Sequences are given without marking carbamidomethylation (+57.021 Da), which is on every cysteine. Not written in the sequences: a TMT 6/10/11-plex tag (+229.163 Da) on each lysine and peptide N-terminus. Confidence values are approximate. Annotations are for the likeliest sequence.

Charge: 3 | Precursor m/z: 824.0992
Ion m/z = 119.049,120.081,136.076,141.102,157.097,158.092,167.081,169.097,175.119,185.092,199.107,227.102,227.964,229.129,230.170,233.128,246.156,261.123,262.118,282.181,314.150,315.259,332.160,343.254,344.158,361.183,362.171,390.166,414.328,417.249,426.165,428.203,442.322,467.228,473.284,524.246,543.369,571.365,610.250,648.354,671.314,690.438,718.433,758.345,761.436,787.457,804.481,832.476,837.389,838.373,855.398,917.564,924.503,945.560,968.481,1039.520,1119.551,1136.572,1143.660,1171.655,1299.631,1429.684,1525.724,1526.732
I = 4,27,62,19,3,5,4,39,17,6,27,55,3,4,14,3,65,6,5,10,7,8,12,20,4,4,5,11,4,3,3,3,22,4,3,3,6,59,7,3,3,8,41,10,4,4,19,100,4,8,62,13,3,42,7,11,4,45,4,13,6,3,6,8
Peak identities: 175.119 (y1+ +R), 246.156 (y2+ +A), 361.183 (y3+ +D), 524.246 (y4+ +Y), 671.314 (y5+ +F), 758.345 (y6+ +S), 855.398 (y7+ +P), 428.203 (y7++), 968.481 (y8+ +L), 1039.520 (y9+ +A), 1136.572 (y10+ +P), 1299.631 (y11+ +Y), 1525.724 (y13+ +PE), 343.254 (b1+ +L), 442.322 (b2+ +V), 571.365 (b3+ +E), 718.433 (b4+ +F), 832.476 (b5+ +N), 945.560 (b6+ +L), 1171.655 (b8+ +PE), 158.092 (y1-NH3+), 229.129 (y2-NH3+), 344.158 (y3-NH3+), 837.389 (y7-H2O+), 838.373 (y7-NH3+), 1119.551 (y10-NH3+), 315.259 (a1+), 414.328 (a2+), 543.369 (a3+), 690.438 (a4+), 804.481 (a5+), 917.564 (a6+), 1143.660 (a8+), 141.102 (internal PA-CO), 157.097 (internal PS-CO), 167.081 (internal PS-H2O), 169.097 (internal PA), 185.092 (internal PS), 199.107 (internal PE-CO), 227.102 (internal PE), 233.128 (internal YP-CO), 261.123 (internal YP), 262.118 (internal FN), 282.181 (internal PAL), 332.160 (internal YPA), 390.166 (internal PEY), 426.165 (internal FYD), 610.250 (internal PSFYD), 120.081 (imm. F), 136.076 (imm. Y), 230.170 (cleaved tag), 1526.732 (y13+ 13C)
Top candidate: LVEFNLPEYPALPSFYDAR - 0.99
PTMs: only the fixed ones; Elemental formula: C115[13C]4H173N24[15N]O32; Error: -1.0 ppm; Bond coverage: 17 of 18; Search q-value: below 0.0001; From protein: Splicing factor SRp54 (Srp54, O61646); Location: 139-157; Species: Drosophila melanogaster; Observed mass: 2469.276 Da; Order taken from the database: P7-E8

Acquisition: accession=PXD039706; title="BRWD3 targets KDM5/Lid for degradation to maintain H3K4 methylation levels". The sample material stems from Drosophila melanogaster. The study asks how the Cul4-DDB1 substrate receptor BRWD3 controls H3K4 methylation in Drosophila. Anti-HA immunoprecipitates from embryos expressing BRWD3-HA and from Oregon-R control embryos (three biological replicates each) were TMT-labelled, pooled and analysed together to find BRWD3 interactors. Sample conditions: material: embryos; time: 18-24 h after egg laying; extract: anti-HA immunoprecipitation; mixed conditions: BRWD3-HA IP and Oregon-R control IP, 3 replicates each. The peptides result from digestion with trypsin. Measured on Orbitrap Fusion (HCD).